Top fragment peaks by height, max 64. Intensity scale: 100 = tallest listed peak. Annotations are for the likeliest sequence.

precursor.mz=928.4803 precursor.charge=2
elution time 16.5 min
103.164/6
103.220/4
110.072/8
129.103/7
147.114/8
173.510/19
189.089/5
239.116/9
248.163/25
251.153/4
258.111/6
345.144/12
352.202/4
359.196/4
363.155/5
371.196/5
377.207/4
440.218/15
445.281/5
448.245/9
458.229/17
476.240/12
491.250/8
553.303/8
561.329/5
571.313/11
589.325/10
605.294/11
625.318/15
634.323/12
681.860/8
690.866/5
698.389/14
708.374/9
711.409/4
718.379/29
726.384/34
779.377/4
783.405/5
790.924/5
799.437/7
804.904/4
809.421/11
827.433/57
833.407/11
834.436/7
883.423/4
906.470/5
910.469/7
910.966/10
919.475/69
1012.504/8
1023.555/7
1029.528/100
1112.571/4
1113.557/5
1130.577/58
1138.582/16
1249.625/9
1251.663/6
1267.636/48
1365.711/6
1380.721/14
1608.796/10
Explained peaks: 147.114 -> y1; 248.163 -> y2; 377.207 -> y3; 491.250 -> y4; 605.294 -> y5; 718.379 -> y6; 833.407 -> y7; 1029.528 -> y9; 1130.577 -> y10; 1267.636 -> y11; 634.323 -> y11^2; 1380.721 -> y12; 690.866 -> y12^2; 790.924 -> y14^2; 834.436 -> y15^2; 189.089 -> b2; 363.155 -> b4; 476.240 -> b5; 589.325 -> b6; 726.384 -> b7; 827.433 -> b8; 1023.555 -> b10; 1138.582 -> b11; 1251.663 -> b12; 1365.711 -> b13; 1608.796 -> b15; 804.904 -> b15^2; 129.103 -> y1-H2O; 359.196 -> y3-H2O; 1012.504 -> y9-NH3; 1112.571 -> y10-H2O; 1113.557 -> y10-NH3; 1249.625 -> y11-H2O; 625.318 -> y11-H2O^2; 681.860 -> y12-H2O^2; 258.111 -> b3-H2O; 345.144 -> b4-H2O; 458.229 -> b5-H2O; 571.313 -> b6-H2O; 708.374 -> b7-H2O; 809.421 -> b8-H2O; 906.470 -> b9-H2O; 448.245 -> a5; 561.329 -> a6; 698.389 -> a7; 799.437 -> a8; 919.475 -> p-H2O^2; 239.116 -> int(HT); 251.153 -> int(LH); 352.202 -> int(LHT); 110.072 -> imm(H)
Interpretation: TSSSLLHTPVDLNNETK 0.99
Modified residues: none | Chemical formula: C78H130N22O30 | Theoretical neutral mass: 1854.9323 Da | Error: +7.4 ppm | Matched intensity: 89% | Protein match: 5-methyltetrahydropteroyltriglutamate--homocysteine methyltransferase (MET6, P05694) | Location: 333-349 | Organism: Saccharomyces cerevisiae | Residues whose order the peaks leave open: T1-S2, P9-V10

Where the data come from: Sample species: Saccharomyces cerevisiae. Recorded for this sample: method: nano C18 LC, Orbitrap Fusion DDA, label-free. The enzyme used for digestion was trypsin. The fragmentation method was HCD.